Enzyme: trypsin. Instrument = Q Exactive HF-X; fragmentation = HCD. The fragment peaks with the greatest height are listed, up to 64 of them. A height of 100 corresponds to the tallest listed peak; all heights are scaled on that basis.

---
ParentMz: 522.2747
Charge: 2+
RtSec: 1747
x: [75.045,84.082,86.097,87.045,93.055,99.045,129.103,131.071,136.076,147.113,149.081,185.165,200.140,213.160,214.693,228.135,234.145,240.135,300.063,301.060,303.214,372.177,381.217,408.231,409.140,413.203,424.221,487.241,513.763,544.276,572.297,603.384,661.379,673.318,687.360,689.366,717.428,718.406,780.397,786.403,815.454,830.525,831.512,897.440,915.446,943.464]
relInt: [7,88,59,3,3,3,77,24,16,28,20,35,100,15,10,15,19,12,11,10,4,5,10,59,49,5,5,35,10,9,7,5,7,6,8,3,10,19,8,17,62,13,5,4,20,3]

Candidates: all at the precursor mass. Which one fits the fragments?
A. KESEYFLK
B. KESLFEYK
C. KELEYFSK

C - KELEYFSK. How many b and y ions match? 4 for A, 4 for B and 8 for C.

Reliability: 0.99
Fragment assignments: 147.113 (y1+), 234.145 (y2+), 381.217 (y3+), 544.276 (y4+), 673.318 (y5+), 786.403 (y6+), 915.446 (y7+), 897.440 (b7+), 129.103 (y1-H2O+), 240.135 (b2-H2O+), 513.763 (p-NH3++), 372.177 (int(ELE)), 84.082 (imm. K-NH3), 86.097 (imm. L/I), 136.076 (imm. Y)